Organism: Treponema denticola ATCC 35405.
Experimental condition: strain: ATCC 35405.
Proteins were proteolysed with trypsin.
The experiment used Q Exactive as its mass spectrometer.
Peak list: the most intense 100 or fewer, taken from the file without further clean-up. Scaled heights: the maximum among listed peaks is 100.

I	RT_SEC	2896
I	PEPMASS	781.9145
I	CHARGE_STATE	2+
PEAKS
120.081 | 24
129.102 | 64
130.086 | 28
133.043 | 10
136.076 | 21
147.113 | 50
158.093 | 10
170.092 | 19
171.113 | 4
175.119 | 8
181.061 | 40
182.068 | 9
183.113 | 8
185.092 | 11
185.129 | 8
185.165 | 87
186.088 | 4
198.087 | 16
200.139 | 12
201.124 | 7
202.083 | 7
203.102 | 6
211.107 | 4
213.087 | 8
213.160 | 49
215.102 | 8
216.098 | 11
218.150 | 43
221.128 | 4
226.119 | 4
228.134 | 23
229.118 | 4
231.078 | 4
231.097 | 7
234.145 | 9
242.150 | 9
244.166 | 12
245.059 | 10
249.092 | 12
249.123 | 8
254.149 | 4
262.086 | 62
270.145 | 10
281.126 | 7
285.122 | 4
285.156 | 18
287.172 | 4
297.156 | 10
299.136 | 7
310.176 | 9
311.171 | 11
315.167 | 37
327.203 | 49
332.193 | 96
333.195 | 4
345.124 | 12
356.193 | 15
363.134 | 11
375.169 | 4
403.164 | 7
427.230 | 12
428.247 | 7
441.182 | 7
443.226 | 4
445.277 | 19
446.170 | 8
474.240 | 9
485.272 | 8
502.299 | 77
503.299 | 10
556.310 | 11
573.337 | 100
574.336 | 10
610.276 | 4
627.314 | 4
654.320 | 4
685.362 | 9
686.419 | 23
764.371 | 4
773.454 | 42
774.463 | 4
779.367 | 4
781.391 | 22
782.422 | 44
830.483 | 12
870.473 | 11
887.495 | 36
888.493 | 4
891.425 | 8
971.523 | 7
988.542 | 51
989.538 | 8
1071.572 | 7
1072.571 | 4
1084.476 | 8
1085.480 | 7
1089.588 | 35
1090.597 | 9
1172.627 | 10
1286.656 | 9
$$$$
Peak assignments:
ion	m/z
y1 +K	147.113
y2 +A	218.150
y3 +N	332.193
y4 +I	445.277
y5 +G	502.299
y6 +A	573.337
y7 +I	686.419
y8 +S	773.454
y9 +N	887.495
y10 +T	988.542
y11 +T	1089.588
b2 +VL	213.160
b3 +N	327.203
b4 +M(+15.99)	474.240
y1-18	129.102
y1-17	130.086
y2-18	200.139
y2-17	201.124
y3-17	315.167
y4-17	428.247
y5-17	485.272
y6-17	556.310
y9-17	870.473
y10-17	971.523
y11-18	1071.572
y12-64	1172.627
b3-17	310.176
a2	185.165
int NA-28	158.093
int GI	171.113
int TT-18	185.092
int IA	185.129
int NA	186.088
int TN-18	198.087
int NS	202.083
int TT	203.102
int TN	216.098
int LN	228.134
int M(+15.99)T-18	231.078
int IAG	242.150
int M(+15.99)T	249.092
int NM(+15.99)	262.086
int GIN	285.156
int NM(+15.99)T-18	345.124
int AGIN	356.193
int NM(+15.99)T	363.134
int LNM(+15.99)	375.169
y3 13C	333.195
y5 13C	503.299
y6 13C	574.336
y8 13C	774.463
y9 13C	888.493
y10 13C	989.538
y11-18 13C	1072.571
y11 13C	1090.597
Rank 1: VLNM(+15.99)TTNSIAGINAK
Confidence in the match: secure
Runners-up: none found
Mods: oxidation on M4; Cleavages seen: 13 of 14; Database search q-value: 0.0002; Species: Treponema denticola; Measured neutral mass: 1561.814 Da; Order taken from the database: V1-L2